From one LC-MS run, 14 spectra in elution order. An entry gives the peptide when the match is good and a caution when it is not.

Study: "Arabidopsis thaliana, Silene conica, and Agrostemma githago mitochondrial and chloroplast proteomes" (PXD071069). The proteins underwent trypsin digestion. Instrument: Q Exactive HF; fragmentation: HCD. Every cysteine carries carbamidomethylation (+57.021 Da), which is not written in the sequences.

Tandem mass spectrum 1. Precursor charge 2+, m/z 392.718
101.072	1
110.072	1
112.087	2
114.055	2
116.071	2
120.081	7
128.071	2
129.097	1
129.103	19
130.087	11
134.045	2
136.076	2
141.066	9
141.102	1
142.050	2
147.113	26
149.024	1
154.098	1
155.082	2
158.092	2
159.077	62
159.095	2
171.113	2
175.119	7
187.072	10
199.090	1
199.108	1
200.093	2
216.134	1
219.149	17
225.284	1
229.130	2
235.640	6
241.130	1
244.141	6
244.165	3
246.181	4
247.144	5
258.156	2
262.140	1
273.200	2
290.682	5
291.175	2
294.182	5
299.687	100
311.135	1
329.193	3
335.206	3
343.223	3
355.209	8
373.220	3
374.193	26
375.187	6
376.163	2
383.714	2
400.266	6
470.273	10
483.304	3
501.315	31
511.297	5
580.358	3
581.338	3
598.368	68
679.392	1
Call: DAPTRPK
Confidence: secure
Molecular formula: C33H57N11O11 | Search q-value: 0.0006
Matched peaks: 112.087 -> immonium R-NH3, 129.103 -> y_1-H2O, 130.087 -> y_1-NH3, 147.113 -> y_1, 159.077 -> a_2, 171.113 -> int(PT-CO), 187.072 -> b_2, 199.108 -> int(PT), 244.165 -> y_2, 258.156 -> int(TR), 290.682 -> y_5-H2O++, 291.175 -> y_5-NH3++, 299.687 -> y_5++, 335.206 -> y_6++, 355.209 -> int(PTR), 383.714 -> precursor-H2O++, 400.266 -> y_3, 483.304 -> y_4-H2O, 501.315 -> y_4, 580.358 -> y_5-H2O, 581.338 -> y_5-NH3, 598.368 -> y_5

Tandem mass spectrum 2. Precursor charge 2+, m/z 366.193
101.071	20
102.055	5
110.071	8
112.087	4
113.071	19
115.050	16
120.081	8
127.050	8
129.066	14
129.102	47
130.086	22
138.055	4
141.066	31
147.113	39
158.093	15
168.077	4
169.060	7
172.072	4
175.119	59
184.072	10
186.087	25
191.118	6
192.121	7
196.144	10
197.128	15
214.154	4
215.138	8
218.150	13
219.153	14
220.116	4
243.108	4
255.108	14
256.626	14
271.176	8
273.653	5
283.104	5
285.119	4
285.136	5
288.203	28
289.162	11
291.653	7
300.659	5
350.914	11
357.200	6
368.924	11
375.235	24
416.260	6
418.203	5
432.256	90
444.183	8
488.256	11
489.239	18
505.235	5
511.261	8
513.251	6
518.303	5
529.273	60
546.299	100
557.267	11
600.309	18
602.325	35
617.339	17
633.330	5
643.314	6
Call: GGANGSLR
Confidence: uncertain
Other contenders: GGANGSIR, uncertain
These differ only by I and L, which have the same mass.
Matched peaks for the first candidate: 101.071 -> int(GA-CO), 112.087 -> immonium R-NH3, 115.050 -> b_2, 129.066 -> int(GA), 158.093 -> a_3, 168.077 -> b_3-H2O, 172.072 -> int(NG), 175.119 -> y_1, 186.087 -> b_3, 243.108 -> int(GAN), 271.176 -> y_2-NH3, 273.653 -> y_5++, 283.104 -> b_4-NH3, 288.203 -> y_2, 300.659 -> y_6-NH3++, 375.235 -> y_3, 432.256 -> y_4, 444.183 -> b_6, 529.273 -> y_5-NH3, 546.299 -> y_5, 557.267 -> b_7, 600.309 -> y_6-NH3, 617.339 -> y_6

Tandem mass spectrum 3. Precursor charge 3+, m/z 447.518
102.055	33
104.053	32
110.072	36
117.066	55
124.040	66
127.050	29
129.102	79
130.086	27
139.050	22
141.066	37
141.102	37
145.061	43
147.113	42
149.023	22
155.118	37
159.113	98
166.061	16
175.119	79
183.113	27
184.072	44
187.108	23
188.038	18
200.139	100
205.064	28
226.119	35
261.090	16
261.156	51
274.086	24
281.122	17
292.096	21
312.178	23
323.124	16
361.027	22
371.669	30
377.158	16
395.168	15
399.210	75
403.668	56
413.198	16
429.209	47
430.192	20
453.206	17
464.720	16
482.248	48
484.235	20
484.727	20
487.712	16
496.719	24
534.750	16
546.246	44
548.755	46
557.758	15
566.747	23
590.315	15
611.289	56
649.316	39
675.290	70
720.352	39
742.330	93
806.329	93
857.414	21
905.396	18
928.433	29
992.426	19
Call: GSGM[+15.9949]SVMEM[+15.9949]SHR
Confidence: secure
Molecular formula: C50H85N17O20S3 | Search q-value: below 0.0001
Matched peaks: 102.055 -> immonium E, 104.053 -> immonium M, 110.072 -> immonium H, 117.066 -> a_2, 127.050 -> b_2-H2O, 145.061 -> b_2, 175.119 -> y_1, 184.072 -> b_3-H2O, 274.086 -> int(SGM[+15.9949]-H2O), 292.096 -> int(SGM[+15.9949]), 312.178 -> y_2, 371.669 -> y_6-CH4SO++, 399.210 -> y_3, 403.668 -> y_6++, 453.206 -> y_7++, 464.720 -> y_8-CH4SO++, 482.248 -> y_4-CH4SO, 487.712 -> y_8-H2O++, 496.719 -> y_8++, 546.246 -> y_4, 611.289 -> y_5-CH4SO, 675.290 -> y_5, 742.330 -> y_6-CH4SO, 806.329 -> y_6, 905.396 -> y_7, 928.433 -> y_8-CH4SO, 992.426 -> y_8

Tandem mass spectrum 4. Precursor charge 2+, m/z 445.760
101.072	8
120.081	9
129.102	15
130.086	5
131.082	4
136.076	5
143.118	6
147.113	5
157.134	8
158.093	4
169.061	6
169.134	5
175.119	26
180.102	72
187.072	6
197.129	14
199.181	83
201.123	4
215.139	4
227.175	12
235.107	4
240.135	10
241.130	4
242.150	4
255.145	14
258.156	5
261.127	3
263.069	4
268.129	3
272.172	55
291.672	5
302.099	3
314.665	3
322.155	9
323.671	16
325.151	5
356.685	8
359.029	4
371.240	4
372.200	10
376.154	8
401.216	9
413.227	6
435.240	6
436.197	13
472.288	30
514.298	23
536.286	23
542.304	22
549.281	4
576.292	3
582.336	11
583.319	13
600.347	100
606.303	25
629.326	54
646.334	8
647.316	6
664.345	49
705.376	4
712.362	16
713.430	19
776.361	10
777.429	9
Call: IIQTIM[+15.9949]R
Confidence: secure
Molecular formula: C38H71N11O11S | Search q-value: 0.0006
Matched peaks: 101.072 -> immonium Q, 158.093 -> y_1-NH3, 175.119 -> y_1, 199.181 -> a_2, 227.175 -> b_2, 258.156 -> y_2-CH4SO, 322.155 -> y_2, 323.671 -> y_5-H2O++, 371.240 -> y_3-CH4SO, 435.240 -> y_3, 472.288 -> y_4-CH4SO, 536.286 -> y_4, 600.347 -> y_5-CH4SO, 646.334 -> y_5-H2O, 647.316 -> y_5-NH3, 664.345 -> y_5, 713.430 -> y_6-CH4SO, 777.429 -> y_6
Likely also present: EGVGLNM[+15.9949]R, 2+, precursor 446.22. Ions: 187.072 -> b_2, 436.197 -> y_3, 549.281 -> y_4, 606.303 -> y_5, 705.376 -> y_6

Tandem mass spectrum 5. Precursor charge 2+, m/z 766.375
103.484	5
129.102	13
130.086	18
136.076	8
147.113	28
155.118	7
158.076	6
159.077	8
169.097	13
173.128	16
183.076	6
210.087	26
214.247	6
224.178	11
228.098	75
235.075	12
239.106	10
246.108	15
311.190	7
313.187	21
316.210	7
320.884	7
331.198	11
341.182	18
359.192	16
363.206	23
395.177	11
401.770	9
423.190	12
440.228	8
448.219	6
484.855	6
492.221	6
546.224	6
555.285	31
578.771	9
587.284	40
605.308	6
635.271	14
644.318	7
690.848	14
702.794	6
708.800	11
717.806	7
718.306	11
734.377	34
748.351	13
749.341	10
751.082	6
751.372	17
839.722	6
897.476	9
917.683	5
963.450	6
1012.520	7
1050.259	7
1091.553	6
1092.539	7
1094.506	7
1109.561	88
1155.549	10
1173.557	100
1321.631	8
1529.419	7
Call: ASSAVVDSDLDIDPK
Confidence: favoured
Matched peaks: 129.102 -> y_1-H2O, 130.086 -> y_1-NH3, 147.113 -> y_1, 159.077 -> b_2, 228.098 -> b_3-H2O, 246.108 -> b_3, 341.182 -> y_3-H2O, 359.192 -> y_3, 1155.549 -> b_12-H2O, 1173.557 -> b_12

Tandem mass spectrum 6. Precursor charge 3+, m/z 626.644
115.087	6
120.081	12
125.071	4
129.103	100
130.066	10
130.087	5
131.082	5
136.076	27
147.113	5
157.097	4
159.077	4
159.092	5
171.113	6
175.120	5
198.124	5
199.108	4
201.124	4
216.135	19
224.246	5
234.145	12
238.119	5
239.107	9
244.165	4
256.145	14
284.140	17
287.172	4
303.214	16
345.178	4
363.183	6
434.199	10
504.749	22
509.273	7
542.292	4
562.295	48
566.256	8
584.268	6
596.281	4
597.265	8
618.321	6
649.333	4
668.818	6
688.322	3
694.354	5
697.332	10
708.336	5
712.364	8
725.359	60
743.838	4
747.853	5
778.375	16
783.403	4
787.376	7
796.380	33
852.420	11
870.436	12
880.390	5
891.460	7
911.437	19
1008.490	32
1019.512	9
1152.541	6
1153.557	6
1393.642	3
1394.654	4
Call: KASKPTGPSGSPWYGSDR
Confidence: favoured
Matched peaks: 136.076 -> immonium Y, 159.092 -> immonium W, 175.120 -> y_1, 287.172 -> b_3, 434.199 -> y_4, 597.265 -> y_5, 787.376 -> y_15-H2O++, 796.380 -> y_15++, 880.390 -> y_7

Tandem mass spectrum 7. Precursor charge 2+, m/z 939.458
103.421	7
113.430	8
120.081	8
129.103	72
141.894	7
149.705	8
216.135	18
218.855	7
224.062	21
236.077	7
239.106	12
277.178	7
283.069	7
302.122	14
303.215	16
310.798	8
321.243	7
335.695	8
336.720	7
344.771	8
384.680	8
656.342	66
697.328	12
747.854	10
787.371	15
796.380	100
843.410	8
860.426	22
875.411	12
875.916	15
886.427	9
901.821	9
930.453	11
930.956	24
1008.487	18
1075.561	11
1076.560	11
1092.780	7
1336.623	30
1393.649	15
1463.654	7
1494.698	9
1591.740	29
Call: SKPIFVSSDNM[+15.9949]NFTFK
Confidence: probable
Molecular formula: C85H128N20O26S | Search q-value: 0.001
Matched peaks: 120.081 -> immonium F, 129.103 -> y_1-H2O, 216.135 -> b_2, 656.342 -> y_5, 930.453 -> precursor-H2O++, 930.956 -> precursor-NH3++, 1075.561 -> b_10, 1076.560 -> b_10 isotope, 1336.623 -> b_12

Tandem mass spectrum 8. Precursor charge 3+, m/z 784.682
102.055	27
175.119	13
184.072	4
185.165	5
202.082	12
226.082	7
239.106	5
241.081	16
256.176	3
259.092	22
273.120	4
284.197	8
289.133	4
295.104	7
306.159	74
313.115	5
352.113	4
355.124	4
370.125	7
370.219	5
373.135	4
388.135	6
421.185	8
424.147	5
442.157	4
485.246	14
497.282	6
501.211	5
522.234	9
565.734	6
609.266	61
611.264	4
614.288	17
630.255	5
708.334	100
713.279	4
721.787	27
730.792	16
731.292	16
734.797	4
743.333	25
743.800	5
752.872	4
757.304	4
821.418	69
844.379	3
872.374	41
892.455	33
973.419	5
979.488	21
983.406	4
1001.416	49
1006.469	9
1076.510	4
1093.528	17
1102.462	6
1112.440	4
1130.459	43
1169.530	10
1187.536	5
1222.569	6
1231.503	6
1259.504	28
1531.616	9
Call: RVNDEEEEEENSAIVSTDMR
Confidence: secure
Molecular formula: C92H150N28O42S | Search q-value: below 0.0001
Matched peaks: 102.055 -> immonium E, 175.119 -> y_1, 184.072 -> int(NS-H2O), 202.082 -> int(NS), 241.081 -> int(EE-H2O), 256.176 -> b_2, 259.092 -> int(EE), 273.120 -> int(NSA), 284.197 -> int(AIV), 289.133 -> y_2-NH3, 306.159 -> y_2, 355.124 -> int(EEN-H2O), 370.125 -> int(EEE-H2O), 370.219 -> b_3, 373.135 -> int(EEN), 388.135 -> int(EEE), 421.185 -> y_3, 485.246 -> b_4, 501.211 -> b_8++, 522.234 -> y_4, 565.734 -> b_9++, 609.266 -> y_5, 614.288 -> b_5, 630.255 -> b_10++, 708.334 -> y_6, 721.787 -> b_12-H2O++, 730.792 -> b_12++, 731.292 -> b_12++ isotope, 743.333 -> b_6, 757.304 -> b_13-H2O++, 821.418 -> y_7, 844.379 -> a_7, 872.374 -> b_7, 892.455 -> y_8, 973.419 -> a_8, 979.488 -> y_9, 983.406 -> b_8-H2O, 1001.416 -> b_8, 1076.510 -> y_10-NH3, 1093.528 -> y_10, 1102.462 -> a_9, 1112.440 -> b_9-H2O, 1130.459 -> b_9, 1222.569 -> y_11, 1231.503 -> a_10, 1259.504 -> b_10, 1531.616 -> b_13

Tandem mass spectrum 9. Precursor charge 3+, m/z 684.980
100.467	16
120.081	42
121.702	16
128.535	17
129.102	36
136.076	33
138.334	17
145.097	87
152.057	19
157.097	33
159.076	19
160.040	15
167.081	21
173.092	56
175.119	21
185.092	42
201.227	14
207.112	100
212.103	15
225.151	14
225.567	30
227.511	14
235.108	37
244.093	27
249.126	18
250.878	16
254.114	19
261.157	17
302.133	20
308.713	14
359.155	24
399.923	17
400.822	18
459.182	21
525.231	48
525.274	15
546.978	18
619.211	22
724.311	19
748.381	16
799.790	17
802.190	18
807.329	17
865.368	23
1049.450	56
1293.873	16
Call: SFINPSSSPSPSETENMNK
Confidence: uncertain
Matched peaks: 120.081 -> immonium F, 129.102 -> y_1-H2O, 207.112 -> a_2, 235.108 -> b_2, 261.157 -> y_2, 359.155 -> int(PSSS), 525.231 -> y_9++, 865.368 -> y_7, 1049.450 -> y_9

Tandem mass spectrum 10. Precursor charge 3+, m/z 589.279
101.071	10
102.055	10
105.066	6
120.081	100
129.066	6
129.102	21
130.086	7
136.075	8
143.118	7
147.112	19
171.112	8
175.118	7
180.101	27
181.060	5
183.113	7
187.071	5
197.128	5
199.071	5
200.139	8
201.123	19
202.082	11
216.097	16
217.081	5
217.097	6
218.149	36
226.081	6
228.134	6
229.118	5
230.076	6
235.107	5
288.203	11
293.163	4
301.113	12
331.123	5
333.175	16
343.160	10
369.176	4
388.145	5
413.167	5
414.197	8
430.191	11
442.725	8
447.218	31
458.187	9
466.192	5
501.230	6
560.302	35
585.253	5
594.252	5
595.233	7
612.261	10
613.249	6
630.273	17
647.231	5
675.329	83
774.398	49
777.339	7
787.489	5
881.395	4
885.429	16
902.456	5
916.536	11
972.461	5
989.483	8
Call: LGENSEFSQVDINDAK
Confidence: secure
Molecular formula: C74H116N20O30 | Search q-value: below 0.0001
Matched peaks: 101.071 -> immonium Q, 102.055 -> immonium E, 120.081 -> immonium F, 129.102 -> y_1-H2O, 130.086 -> y_1-NH3, 143.118 -> a_2, 147.112 -> y_1, 171.112 -> b_2, 187.071 -> int(GE), 199.071 -> int(SE-H2O), 200.139 -> y_2-H2O, 201.123 -> y_2-NH3, 202.082 -> int(NS), 216.097 -> int(SQ), 217.081 -> int(SE), 217.097 -> int(FS-H2O), 218.149 -> y_2, 228.134 -> int(QV), 229.118 -> int(DI), 230.076 -> int(ND), 235.107 -> int(FS), 301.113 -> int(GEN), 331.123 -> int(ENS), 333.175 -> y_3, 343.160 -> int(QVD), 388.145 -> int(GENS), 414.197 -> b_4, 430.191 -> y_4-NH3, 442.725 -> y_8-H2O++, 447.218 -> y_4, 458.187 -> int(DIND), 501.230 -> b_5, 560.302 -> y_5, 612.261 -> b_6-H2O, 613.249 -> b_6-NH3, 630.273 -> b_6, 675.329 -> y_6, 774.398 -> y_7, 777.339 -> b_7, 885.429 -> y_8-NH3, 902.456 -> y_8, 972.461 -> y_9-NH3, 989.483 -> y_9

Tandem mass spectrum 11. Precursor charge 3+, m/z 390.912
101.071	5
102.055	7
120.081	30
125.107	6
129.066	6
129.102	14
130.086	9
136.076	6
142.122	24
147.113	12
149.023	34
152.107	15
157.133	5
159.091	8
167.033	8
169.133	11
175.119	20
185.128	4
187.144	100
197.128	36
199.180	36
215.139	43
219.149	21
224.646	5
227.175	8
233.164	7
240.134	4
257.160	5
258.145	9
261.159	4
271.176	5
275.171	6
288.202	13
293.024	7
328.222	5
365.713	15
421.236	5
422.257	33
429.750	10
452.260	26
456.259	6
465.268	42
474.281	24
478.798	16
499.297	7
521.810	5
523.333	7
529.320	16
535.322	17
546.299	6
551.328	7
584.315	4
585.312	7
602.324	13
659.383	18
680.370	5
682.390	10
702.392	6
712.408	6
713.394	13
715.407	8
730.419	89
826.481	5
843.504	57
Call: LTLIALRNEK
Confidence: secure
Molecular formula: C52H95N15O15 | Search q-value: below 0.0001
Matched peaks: 102.055 -> immonium E, 129.102 -> y_1-H2O, 130.086 -> y_1-NH3, 147.113 -> y_1, 157.133 -> int(IA-CO), 185.128 -> int(IA), 187.144 -> a_2, 197.128 -> b_2-H2O, 199.180 -> int(LI-CO), 215.139 -> b_2, 227.175 -> int(LI), 258.145 -> y_2-H2O, 328.222 -> b_3, 365.713 -> y_6++, 422.257 -> y_7++, 478.798 -> y_8++, 529.320 -> y_9++, 546.299 -> y_4, 659.383 -> y_5, 712.408 -> y_6-H2O, 713.394 -> y_6-NH3, 730.419 -> y_6, 826.481 -> y_7-NH3, 843.504 -> y_7

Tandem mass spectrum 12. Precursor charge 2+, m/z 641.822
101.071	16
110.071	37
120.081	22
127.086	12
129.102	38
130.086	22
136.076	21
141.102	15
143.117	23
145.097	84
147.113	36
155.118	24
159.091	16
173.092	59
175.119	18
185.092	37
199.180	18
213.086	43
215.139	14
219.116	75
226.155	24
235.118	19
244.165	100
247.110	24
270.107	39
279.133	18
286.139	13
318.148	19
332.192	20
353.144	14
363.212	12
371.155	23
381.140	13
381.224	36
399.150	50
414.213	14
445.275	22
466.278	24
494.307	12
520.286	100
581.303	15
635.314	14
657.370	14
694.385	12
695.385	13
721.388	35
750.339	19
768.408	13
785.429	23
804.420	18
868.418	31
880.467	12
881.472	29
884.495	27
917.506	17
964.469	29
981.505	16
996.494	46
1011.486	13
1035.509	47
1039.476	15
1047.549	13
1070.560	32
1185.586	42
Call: TAELM[+15.9949]FELGQK
Confidence: secure
Molecular formula: C56H91N13O19S | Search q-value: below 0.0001
Matched peaks: 101.071 -> immonium Q, 120.081 -> immonium F, 129.102 -> y_1-H2O, 130.086 -> y_1-NH3, 145.097 -> a_2, 147.113 -> y_1, 173.092 -> b_2, 332.192 -> y_3, 445.275 -> y_4, 721.388 -> y_6, 804.420 -> y_7-CH4SO, 868.418 -> y_7, 917.506 -> y_8-CH4SO, 981.505 -> y_8

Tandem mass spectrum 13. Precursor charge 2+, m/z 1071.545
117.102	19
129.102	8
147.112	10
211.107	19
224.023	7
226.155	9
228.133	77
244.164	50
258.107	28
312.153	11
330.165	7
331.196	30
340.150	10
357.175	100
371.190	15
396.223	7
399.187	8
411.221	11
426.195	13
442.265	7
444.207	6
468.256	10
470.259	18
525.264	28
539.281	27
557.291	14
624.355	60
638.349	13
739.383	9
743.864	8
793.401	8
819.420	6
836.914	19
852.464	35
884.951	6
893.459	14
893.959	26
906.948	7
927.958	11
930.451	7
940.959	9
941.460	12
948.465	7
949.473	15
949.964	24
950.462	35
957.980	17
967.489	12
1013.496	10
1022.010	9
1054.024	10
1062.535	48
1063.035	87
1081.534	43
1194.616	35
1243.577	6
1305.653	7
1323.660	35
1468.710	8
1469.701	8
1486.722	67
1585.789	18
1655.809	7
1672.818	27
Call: VQELSVYEINDLDRHSPK
Confidence: secure
Molecular formula: C93H148N26O32 | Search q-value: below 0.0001
Matched peaks: 129.102 -> y_1-H2O, 147.112 -> y_1, 211.107 -> b_2-NH3, 226.155 -> y_2-H2O, 228.133 -> b_2, 244.164 -> y_2, 258.107 -> int(QE), 312.153 -> int(ELS-H2O), 330.165 -> int(ELS), 331.196 -> y_3, 340.150 -> b_3-NH3, 357.175 -> b_3, 371.190 -> int(QEL), 442.265 -> a_4, 468.256 -> y_4, 470.259 -> b_4, 539.281 -> b_5-H2O, 557.291 -> b_5, 624.355 -> y_5, 638.349 -> b_6-H2O, 739.383 -> y_6, 743.864 -> y_12++, 793.401 -> y_13++, 819.420 -> b_7, 836.914 -> y_14++, 852.464 -> y_7, 884.951 -> y_15-NH3++, 893.459 -> y_15++, 893.959 -> y_15++ isotope, 930.451 -> b_8-H2O, 940.959 -> b_16-H2O++, 941.460 -> b_16-H2O++ isotope, 948.465 -> b_8, 949.473 -> y_8-H2O, 949.964 -> b_16++, 950.462 -> y_8-NH3, 957.980 -> y_16++, 967.489 -> y_8, 1013.496 -> y_17-NH3++, 1022.010 -> y_17++, 1062.535 -> precursor-H2O++, 1063.035 -> precursor-NH3++, 1081.534 -> y_9, 1194.616 -> y_10, 1305.653 -> y_11-H2O, 1323.660 -> y_11, 1468.710 -> y_12-H2O, 1469.701 -> y_12-NH3, 1486.722 -> y_12, 1585.789 -> y_13, 1655.809 -> y_14-NH3, 1672.818 -> y_14

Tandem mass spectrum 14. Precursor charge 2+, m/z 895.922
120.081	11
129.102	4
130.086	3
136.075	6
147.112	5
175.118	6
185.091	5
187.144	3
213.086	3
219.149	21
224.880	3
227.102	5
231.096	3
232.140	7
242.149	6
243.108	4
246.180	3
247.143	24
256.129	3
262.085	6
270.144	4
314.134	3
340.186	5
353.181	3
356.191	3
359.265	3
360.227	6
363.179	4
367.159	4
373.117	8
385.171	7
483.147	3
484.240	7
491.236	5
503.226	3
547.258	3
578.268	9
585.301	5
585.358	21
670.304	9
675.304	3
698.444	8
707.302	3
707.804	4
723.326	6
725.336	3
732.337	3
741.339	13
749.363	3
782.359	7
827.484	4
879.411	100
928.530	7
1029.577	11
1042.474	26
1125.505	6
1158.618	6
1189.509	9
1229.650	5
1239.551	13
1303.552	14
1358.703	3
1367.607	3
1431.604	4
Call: VFLQNM[+15.9949]YPGFSGAMGR
Confidence: secure
Molecular formula: C80H119N21O22S2 | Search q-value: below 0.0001
Matched peaks: 120.081 -> immonium F, 136.075 -> immonium Y, 175.118 -> y_1, 219.149 -> a_2, 232.140 -> y_2, 242.149 -> int(LQ), 243.108 -> int(QN), 247.143 -> b_2, 262.085 -> int(NM[+15.9949]), 356.191 -> int(LQN), 360.227 -> b_3, 363.179 -> y_3, 491.236 -> y_5, 503.226 -> int(LQNM[+15.9949]), 578.268 -> y_6, 585.301 -> b_5-NH3, 707.302 -> y_13-H2O++, 707.804 -> y_13-H2O++ isotope, 725.336 -> y_7, 732.337 -> b_6-NH3, 749.363 -> b_6, 782.359 -> y_8, 879.411 -> y_9, 1042.474 -> y_10, 1125.505 -> y_11-CH4SO, 1189.509 -> y_11, 1239.551 -> y_12-CH4SO, 1303.552 -> y_12, 1367.607 -> y_13-CH4SO, 1431.604 -> y_13